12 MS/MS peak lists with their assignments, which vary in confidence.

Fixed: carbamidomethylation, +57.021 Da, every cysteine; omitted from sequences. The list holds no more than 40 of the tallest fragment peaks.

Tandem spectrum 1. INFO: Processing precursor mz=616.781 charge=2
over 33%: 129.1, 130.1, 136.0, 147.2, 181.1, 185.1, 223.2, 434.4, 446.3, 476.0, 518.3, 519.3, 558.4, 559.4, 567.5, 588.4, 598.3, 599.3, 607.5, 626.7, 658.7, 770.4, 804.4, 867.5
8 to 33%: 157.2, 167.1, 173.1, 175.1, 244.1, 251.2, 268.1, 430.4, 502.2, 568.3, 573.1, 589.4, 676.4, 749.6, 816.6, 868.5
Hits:
- SPT[+79.9663]PPNLPSDK - 0.85
- S[+79.9663]PTPPNLPSDK - 0.15
Assignments, assuming the first: 147.2 y(1); 446.3 y(4); 559.4 y(5); 770.4 y(7); 867.5 y(8); 434.4 y(8)++; 185.1 b(2); 244.1 y(2)-H2O; 167.1 b(2)-H2O; 268.1 b(3)-H3PO4; 157.2 a(2); 567.5 precursor-H3PO4++; 868.5 y(8) 13C

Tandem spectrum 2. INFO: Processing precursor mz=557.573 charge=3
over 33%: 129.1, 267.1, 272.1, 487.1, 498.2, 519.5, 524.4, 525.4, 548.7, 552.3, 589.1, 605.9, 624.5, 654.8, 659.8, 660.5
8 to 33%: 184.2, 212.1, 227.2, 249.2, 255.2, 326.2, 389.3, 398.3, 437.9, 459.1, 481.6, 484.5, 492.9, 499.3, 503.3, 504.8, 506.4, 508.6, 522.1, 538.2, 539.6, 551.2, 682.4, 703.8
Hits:
- GGS[+79.9663]AAATSNPHHDNVR - 0.99
Assignments: 503.3 y(4); 389.3 y(6)++; 437.9 y(7)++; 538.2 y(9)++; 589.1 y(10)++; 624.5 y(11)++; 659.8 y(12)++; 184.2 b(3)-H3PO4; 255.2 b(4)-H3PO4; 326.2 b(5)-H3PO4; 498.2 b(7)-H3PO4; 525.4 precursor-H3PO4+++

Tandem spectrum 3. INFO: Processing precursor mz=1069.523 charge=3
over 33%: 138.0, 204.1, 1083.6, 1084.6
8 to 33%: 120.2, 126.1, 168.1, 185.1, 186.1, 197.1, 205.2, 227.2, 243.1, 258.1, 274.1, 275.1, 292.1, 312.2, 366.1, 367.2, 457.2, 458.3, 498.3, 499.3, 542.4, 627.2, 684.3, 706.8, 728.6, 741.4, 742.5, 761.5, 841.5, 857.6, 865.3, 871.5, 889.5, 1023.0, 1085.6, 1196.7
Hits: unknown

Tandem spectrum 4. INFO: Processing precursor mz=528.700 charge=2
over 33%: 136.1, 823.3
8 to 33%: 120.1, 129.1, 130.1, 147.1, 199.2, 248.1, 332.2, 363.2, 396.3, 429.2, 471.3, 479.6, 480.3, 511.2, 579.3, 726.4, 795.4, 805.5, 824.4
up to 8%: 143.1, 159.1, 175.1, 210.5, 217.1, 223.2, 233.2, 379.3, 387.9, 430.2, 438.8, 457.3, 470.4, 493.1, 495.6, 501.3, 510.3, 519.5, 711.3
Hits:
- YS[+79.9663]FSEDTK - 0.99
Assignments: 147.1 y(1); 248.1 y(2); 363.2 y(3); 579.3 y(5); 726.4 y(6); 129.1 y(1)-H2O; 795.4 y(7)-H3PO4; 233.2 b(2)-H3PO4; 711.3 b(6)-H3PO4; 479.6 precursor-H3PO4++; 120.1 imm(F)

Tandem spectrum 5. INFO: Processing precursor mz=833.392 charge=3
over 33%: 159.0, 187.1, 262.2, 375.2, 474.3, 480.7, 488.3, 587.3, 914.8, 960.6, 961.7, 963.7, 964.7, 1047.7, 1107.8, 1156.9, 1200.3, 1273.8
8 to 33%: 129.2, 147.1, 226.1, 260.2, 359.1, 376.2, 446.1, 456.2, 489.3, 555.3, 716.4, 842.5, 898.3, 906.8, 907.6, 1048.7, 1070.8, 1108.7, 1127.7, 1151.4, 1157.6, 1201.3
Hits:
- VSGDDVIEKDS[+79.9663]PESPFEVIIDK - 0.95
Assignments: 147.1 y(1); 262.2 y(2); 375.2 y(3); 488.3 y(4); 587.3 y(5); 716.4 y(6); 960.6 y(8); 1047.7 y(9); 1273.8 y(11); 842.5 y(14)++; 906.8 y(15)++; 963.7 y(16)++; 1070.8 y(18)++; 1156.9 y(20)++; 1200.3 y(21)++; 187.1 b(2); 359.1 b(4); 474.3 b(5); 129.2 y(1)-H2O; 1151.4 y(21)-H3PO4++; 226.1 b(3)-H2O; 456.2 b(5)-H2O; 555.3 b(6)-H2O; 1127.7 b(21)-H3PO4++; 159.0 a(2); 898.3 y(15)-H2O++ or y(15)-NH3++; 376.2 y(3) 13C; 489.3 y(4) 13C; 961.7 y(8) 13C; 1048.7 y(9) 13C

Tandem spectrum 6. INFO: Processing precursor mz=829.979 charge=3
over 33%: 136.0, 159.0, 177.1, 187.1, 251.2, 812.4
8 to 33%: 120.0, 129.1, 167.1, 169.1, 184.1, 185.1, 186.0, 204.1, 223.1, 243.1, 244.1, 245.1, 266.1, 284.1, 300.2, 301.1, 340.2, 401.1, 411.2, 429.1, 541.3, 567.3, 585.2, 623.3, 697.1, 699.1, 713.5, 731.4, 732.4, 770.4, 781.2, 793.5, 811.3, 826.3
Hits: none found

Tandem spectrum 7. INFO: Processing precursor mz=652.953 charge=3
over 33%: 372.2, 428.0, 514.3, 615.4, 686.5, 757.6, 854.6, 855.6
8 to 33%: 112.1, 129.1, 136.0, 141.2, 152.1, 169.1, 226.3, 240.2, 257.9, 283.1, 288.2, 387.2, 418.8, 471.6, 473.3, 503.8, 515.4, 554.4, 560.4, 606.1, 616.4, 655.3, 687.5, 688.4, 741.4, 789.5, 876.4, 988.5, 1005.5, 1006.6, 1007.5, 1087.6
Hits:
- AES[+79.9663]PESSAIESTQSTPQK - 0.40
- AESPESS[+79.9663]AIESTQSTPQK - 0.25
- AESPES[+79.9663]SAIESTQSTPQK - 0.20
Assignments, assuming the first: 372.2 y(3); 473.3 y(4); 560.4 y(5); 789.5 y(7); 876.4 y(8); 1005.5 y(9); 129.1 y(1)-H2O; 741.4 b(8)-H3PO4; 428.0 b(9)-H3PO4++

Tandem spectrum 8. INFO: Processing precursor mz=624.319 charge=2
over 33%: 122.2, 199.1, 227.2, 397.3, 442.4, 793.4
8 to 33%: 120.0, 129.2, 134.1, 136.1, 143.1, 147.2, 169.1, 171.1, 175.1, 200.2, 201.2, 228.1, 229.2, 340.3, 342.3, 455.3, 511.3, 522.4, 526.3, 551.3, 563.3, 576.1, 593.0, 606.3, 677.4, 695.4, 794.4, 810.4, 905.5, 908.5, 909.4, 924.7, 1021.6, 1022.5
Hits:
- LLLDPSS[+79.9663]PPTK - 0.80
- LLLDPS[+79.9663]SPPTK - 0.15
Assignments, assuming the first: 147.2 y(1); 442.4 y(4); 793.4 y(7); 397.3 y(7)++; 908.5 y(8); 1021.6 y(9); 227.2 b(2); 340.3 b(3); 455.3 b(4); 129.2 y(1)-H2O; 695.4 y(7)-H3PO4; 810.4 y(8)-H3PO4; 199.1 a(2); 511.3 y(5)-H3PO4 or y(9)++; 794.4 y(7) 13C; 909.4 y(8) 13C; 1022.5 y(9) 13C

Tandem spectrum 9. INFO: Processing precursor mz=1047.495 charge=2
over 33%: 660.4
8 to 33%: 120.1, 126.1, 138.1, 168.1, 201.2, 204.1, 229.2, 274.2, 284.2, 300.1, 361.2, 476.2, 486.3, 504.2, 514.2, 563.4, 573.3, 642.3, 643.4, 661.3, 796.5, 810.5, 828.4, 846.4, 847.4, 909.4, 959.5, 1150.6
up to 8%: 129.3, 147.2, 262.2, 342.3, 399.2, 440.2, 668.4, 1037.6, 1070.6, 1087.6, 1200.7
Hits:
- VELS[+79.9663]EQQLQLWPSDVDK - 0.99
Assignments: 147.2 y(1); 262.2 y(2); 361.2 y(3); 476.2 y(4); 563.4 y(5); 660.4 y(6); 846.4 y(7); 959.5 y(8); 1087.6 y(9); 1200.7 y(10); 229.2 b(2); 342.3 b(3); 129.3 y(1)-H2O; 642.3 y(6)-H2O; 828.4 y(7)-H2O; 1070.6 y(9)-NH3; 668.4 b(6)-H3PO4; 796.5 b(7)-H3PO4; 909.4 b(8)-H3PO4; 1037.6 b(9)-H3PO4; 1150.6 b(10)-H3PO4; 201.2 a(2); 643.4 y(6)-H2O 13C; 661.3 y(6) 13C; 847.4 y(7) 13C

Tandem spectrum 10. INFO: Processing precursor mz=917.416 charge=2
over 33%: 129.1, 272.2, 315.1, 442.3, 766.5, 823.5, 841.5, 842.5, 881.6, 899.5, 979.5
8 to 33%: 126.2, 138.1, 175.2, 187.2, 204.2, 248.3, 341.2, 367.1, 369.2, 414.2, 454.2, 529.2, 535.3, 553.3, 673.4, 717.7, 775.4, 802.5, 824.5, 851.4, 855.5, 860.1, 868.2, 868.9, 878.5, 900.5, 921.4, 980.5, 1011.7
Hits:
- SSQPSPTAVPAS[+79.9663]DSPPTK - 0.55
- SSQPSPTAVPASDS[+79.9663]PPTK - 0.30
- SSQPS[+79.9663]PTAVPASDSPPTK - 0.10
Assignments, assuming the first: 248.3 y(2); 442.3 y(4); 529.2 y(5); 979.5 y(9); 766.5 y(15)++; 175.2 b(2); 855.5 b(9); 129.1 y(1)-H2O; 881.6 y(9)-H3PO4; 717.7 y(15)-H3PO4++ or y(14)++; 868.9 precursor-H3PO4++

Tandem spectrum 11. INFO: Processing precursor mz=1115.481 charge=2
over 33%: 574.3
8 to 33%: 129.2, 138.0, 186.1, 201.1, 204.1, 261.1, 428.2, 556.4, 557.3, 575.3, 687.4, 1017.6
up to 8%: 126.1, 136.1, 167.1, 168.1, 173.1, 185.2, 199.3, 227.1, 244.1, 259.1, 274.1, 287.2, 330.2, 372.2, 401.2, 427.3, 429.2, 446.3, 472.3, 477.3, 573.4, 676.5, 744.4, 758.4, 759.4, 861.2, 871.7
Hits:
- AEEAAQENAS[+79.9663]DYLAIPSENK - 0.98
Assignments: 261.1 y(2); 477.3 y(4); 574.3 y(5); 687.4 y(6); 758.4 y(7); 201.1 b(2); 330.2 b(3); 401.2 b(4); 472.3 b(5); 129.2 y(1)-H2O; 244.1 y(2)-NH3; 372.2 y(3)-H2O; 556.4 y(5)-H2O; 557.3 y(5)-NH3; 1017.6 y(9)-NH3; 173.1 a(2); 136.1 imm(Y)

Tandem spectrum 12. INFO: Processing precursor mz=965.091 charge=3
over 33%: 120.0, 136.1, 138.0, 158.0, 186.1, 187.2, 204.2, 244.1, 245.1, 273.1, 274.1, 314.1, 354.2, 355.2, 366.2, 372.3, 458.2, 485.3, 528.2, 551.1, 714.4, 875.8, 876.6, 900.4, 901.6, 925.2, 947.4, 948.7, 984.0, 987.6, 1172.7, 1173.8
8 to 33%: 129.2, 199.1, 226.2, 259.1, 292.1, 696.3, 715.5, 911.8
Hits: not identified

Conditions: The sample comes from Homo sapiens. The measurements were made on Orbitrap Fusion Lumos. The fragment scans are low resolution (about ±0.5 m/z).